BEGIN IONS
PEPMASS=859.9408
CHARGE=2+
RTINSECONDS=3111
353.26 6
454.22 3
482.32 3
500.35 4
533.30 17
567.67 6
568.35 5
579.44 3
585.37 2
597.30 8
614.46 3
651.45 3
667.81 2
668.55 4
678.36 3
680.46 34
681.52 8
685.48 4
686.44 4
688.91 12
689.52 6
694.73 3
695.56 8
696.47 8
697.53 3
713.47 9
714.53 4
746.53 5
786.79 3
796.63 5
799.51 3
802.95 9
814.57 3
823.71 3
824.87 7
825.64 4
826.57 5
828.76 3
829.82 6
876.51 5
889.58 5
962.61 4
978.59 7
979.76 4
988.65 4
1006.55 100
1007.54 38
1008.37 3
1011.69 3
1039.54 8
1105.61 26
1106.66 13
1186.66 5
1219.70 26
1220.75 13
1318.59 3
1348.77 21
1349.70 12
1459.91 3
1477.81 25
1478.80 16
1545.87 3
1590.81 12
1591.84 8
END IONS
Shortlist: {"KLEENVYYFGTTVR": "99%"}
Modified residues: none | Chemical formula: C79H119N19O24 | Neutral mass: 1717.867 Da | Stretches of unproven order: G10-R14
Interpreted peaks:
b3-H2O 353.26
b4-H2O 482.32
b4 500.35
y5 533.30
b5-NH3 597.30
b5 614.46
y6 680.46
y6 iso1 681.52
a6 685.48
b6-H2O 695.56
b6-NH3 696.47
b6-NH3 iso1 697.53
b6 713.47
b6 iso1 714.53
b7 876.51
y8-H2O 988.65
y8 1006.55
y8 iso1 1007.54
b8 1039.54
y9 1105.61
y9 iso1 1106.66
b9 1186.66
y10 1219.70
y10 iso1 1220.75
y11 1348.77
y11 iso1 1349.70
y12 1477.81
y12 iso1 1478.80
y13 1590.81
y13 iso1 1591.84

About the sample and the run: The material is from Gallus gallus. Sample details: material: spermatozoa. Peptides were produced with trypsin as the protease. Instrument | LTQ Orbitrap Velos. Fragment masses are of low resolution, good to about 0.5 m/z.